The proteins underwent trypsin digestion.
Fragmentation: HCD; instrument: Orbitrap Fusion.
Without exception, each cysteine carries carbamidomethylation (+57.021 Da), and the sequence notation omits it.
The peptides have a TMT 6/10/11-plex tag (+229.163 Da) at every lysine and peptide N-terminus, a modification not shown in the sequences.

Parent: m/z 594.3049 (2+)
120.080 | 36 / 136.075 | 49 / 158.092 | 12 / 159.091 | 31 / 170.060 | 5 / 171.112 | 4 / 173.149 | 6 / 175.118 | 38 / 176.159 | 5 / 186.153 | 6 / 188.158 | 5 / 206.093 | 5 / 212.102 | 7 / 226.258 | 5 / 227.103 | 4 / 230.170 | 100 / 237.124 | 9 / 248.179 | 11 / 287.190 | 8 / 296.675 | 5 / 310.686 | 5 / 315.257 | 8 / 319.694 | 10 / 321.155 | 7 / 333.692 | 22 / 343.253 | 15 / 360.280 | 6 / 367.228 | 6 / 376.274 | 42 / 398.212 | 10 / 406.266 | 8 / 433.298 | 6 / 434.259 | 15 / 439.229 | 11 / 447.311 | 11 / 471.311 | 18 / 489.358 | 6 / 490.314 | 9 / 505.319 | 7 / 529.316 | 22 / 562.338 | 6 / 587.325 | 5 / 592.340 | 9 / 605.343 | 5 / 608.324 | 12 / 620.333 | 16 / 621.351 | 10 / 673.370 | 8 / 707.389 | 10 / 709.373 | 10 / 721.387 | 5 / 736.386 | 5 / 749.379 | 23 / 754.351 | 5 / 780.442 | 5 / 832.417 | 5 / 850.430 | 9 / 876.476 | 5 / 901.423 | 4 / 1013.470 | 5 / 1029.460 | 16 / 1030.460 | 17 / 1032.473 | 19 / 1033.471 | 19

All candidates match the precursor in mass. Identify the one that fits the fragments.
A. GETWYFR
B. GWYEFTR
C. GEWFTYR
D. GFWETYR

GFWETYR, candidate D. How many b and y ions match? 3 for A, 3 for B, 6 for C and 9 for D.

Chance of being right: 99%
Labelled peaks: 120.08 = F immonium, 136.08 = Y immonium, 158.09 = y1-NH3, 159.09 = W immonium, 175.12 = y1, 230.17 = intact tag, 287.19 = b1, 321.16 = y2-NH3, 406.27 = a2, 434.26 = b2, 439.23 = y3, 592.34 = a3, 620.33 = b3, 721.39 = a4, 749.38 = b4, 754.35 = y5, 832.42 = b5-H2O, 850.43 = b5, 901.42 = y6